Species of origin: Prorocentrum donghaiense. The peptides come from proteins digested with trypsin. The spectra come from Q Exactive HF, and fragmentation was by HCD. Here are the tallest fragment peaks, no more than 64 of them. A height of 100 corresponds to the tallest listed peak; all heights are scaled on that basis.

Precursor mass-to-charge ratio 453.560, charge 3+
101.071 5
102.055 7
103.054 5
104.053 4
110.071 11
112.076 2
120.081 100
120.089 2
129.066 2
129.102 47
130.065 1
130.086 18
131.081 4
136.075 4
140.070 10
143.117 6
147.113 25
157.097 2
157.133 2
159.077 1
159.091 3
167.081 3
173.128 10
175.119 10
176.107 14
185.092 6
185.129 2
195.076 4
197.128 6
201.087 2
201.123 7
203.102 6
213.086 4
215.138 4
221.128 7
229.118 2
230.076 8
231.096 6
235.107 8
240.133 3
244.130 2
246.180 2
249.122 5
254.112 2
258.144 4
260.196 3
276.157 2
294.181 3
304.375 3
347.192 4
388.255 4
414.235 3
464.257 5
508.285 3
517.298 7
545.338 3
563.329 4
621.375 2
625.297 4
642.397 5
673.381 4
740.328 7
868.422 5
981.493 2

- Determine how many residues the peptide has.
  Length: 11 residues.

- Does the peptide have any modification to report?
  No, none to report.

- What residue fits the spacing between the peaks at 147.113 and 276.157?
  Between the peaks lies a gap of 129.044, matching glutamate (E), for which the residue mass is 129.043.

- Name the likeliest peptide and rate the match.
  - FTEIKDFMAEK, 99%

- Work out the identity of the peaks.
  102.055 (imm E), 104.053 (imm M), 120.081 (imm F), 129.102 (y1-18), 130.086 (y1-17), 147.113 (y1), 201.087 (AE internal), 203.102 (TE-28 internal), 213.086 (TE-18 internal), 221.128 (a2), 231.096 (TE internal), 244.130 (KD internal), 249.122 (b2), 258.144 (y2-18), 276.157 (y2), 347.192 (y3), 625.297 (y5), 740.328 (y6), 868.422 (y7), 981.493 (y8)

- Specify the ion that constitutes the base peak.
  The peak at m/z 120.081 is the ion imm F, which here means the immonium ion of phenylalanine.

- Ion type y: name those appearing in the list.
  y1, y2, y3, y5, y6, y7 and y8.

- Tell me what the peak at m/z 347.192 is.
  The peak at m/z 347.192 is assigned to y3, which represents the last 3 residues (AEK), charge 1+.

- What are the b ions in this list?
  b2.